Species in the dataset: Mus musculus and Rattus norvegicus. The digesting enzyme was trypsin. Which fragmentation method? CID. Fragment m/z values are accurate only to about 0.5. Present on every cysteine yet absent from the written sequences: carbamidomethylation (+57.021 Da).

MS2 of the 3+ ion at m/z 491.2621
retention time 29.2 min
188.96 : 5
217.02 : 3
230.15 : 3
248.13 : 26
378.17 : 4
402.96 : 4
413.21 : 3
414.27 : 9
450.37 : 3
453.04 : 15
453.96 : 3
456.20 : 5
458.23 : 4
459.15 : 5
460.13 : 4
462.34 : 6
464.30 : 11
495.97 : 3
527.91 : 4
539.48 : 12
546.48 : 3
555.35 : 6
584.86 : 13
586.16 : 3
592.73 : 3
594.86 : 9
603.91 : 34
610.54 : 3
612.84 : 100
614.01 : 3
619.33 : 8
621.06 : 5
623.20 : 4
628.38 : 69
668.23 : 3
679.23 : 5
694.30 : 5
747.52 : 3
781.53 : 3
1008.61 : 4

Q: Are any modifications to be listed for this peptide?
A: No modification to report.

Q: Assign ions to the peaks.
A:
  248.13 y2 +TK
  527.91 y9^2+
  584.86 y10^2+ +N
  628.38 y11^2+ +S
  453.04 y12^3+ +T
  217.02 b2 +DT
  668.23 b6
  555.35 b10^2+
  612.84 b11^2+ +D
  230.15 y2-18
  458.23 y4-18
  459.15 y4-17
  619.33 y11-18^2+
  603.91 b11-18^2+

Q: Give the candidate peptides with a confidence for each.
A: DTSNLHTVKIDTK
Confidence in the match: secure
Runners-up: none close

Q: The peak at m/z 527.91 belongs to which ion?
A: m/z 527.91 is identified as y9^2+, representing the last 9 residues (LHTVKIDTK), charge 2+.